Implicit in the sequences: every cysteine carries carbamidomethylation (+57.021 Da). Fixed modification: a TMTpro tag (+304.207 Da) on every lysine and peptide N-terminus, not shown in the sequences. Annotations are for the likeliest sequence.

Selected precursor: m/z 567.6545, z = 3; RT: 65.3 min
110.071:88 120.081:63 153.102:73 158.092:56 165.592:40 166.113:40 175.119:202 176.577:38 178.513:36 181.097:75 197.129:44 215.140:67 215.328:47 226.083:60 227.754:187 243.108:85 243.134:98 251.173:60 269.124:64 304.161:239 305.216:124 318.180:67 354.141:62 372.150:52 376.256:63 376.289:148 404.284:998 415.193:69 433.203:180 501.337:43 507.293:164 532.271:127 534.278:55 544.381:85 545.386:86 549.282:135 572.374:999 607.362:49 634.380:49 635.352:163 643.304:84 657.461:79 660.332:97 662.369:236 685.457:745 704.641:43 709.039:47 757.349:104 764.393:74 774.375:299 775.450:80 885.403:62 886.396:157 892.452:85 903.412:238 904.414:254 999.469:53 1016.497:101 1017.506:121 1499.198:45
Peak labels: y1 175.119; y2 304.161; y3 433.203; y4 532.271; y5 660.332; y6 774.375; y7 903.412; y8 1016.497; b1 404.284; b2 501.337; b3 572.374; b4 685.457; y1-NH3 158.092; y3-H2O 415.193; y5-NH3 643.304; y6-NH3 757.349; y7-H2O 885.403; y7-NH3 886.396; y8-NH3 999.469; a1 376.289; a3 544.381; a4 657.461; LE-CO internal 215.140; NQ internal 243.108; LE internal 243.134; ENQ-H2O internal 354.141; ENQ internal 372.150; whole tag 305.216; y7 iso1 904.414; y8 iso1 1017.506
Top hit: VPALLENQVEER, confident, 99%
PTMs: only the fixed ones
Monoisotopic mass: 1699.9429 Da
Intensity explained: 72%
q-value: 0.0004
Protein: Serine/threonine-protein kinase RIO1 (RIOK1, Q9BRS2)
Species: Homo sapiens
Precursor neutral mass: 1699.942 Da
Order not shown by the fragments: none

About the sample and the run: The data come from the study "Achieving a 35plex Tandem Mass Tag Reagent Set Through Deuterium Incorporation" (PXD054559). Species: Homo sapiens. The sample was digested using trypsin. The technique used to fragment the peptides was HCD.